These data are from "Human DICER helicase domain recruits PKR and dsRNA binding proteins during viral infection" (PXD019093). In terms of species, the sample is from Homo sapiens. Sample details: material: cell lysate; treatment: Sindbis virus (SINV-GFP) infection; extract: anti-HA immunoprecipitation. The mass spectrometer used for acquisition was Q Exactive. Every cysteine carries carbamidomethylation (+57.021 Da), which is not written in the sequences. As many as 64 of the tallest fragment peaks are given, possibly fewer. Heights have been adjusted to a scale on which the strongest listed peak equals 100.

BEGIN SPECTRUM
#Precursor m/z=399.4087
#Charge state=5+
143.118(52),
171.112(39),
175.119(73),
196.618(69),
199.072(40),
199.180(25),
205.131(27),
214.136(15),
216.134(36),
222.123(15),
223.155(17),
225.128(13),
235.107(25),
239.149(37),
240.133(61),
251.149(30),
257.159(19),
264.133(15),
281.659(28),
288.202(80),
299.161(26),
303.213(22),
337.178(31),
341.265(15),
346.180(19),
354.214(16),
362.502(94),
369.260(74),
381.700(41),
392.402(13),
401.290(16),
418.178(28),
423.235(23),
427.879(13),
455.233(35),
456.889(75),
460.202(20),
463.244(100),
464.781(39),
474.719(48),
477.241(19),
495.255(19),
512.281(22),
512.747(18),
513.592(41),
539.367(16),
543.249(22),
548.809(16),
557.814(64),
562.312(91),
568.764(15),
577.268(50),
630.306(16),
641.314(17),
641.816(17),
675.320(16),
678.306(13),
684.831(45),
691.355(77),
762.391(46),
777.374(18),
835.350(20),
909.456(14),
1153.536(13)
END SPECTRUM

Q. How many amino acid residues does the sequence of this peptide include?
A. Residues: 17.

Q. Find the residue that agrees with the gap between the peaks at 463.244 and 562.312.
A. A difference of 99.068 is observed; it matches valine (V), residue mass 99.068.

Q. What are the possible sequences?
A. KQPTGLSKEDFAEVCKR
Confidence: very strong

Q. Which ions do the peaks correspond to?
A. y3 = 463.244; y4 = 562.312; y5 = 691.355; y11+++ = 456.889; y1 = 175.119; b2-NH3 = 240.133; internal-GL-CO = 143.118; y9++ = 577.268; y6 = 762.391; y11++ = 684.831; y13+++ = 513.592; y6++ = 381.700; internal-GL = 171.112; b2-H2O = 239.149; internal-SK = 216.134; y7++ = 455.233; y4++ = 281.659; y2 = 303.213; b5 = 512.281; internal-SKED = 460.202; b5-NH3 = 495.255; y5++ = 346.180; b2 = 257.159; y8++ = 512.747; y10++ isotope = 641.816; y10++ = 641.314; b3 = 354.214; y7 = 909.456; y9 = 1153.536; y10+++ = 427.879

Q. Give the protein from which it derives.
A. Multiple myeloma tumor-associated protein 2 (MMTAG2, Q9BU76), residues 89 to 105.

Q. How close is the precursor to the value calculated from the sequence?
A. The theoretical value, m/z 399.4092, yields a relative error of -1.4 ppm.

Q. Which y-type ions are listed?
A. y1, y2, y3, y4, y5, y6, y7, y8, y9, y10, y11 and y13.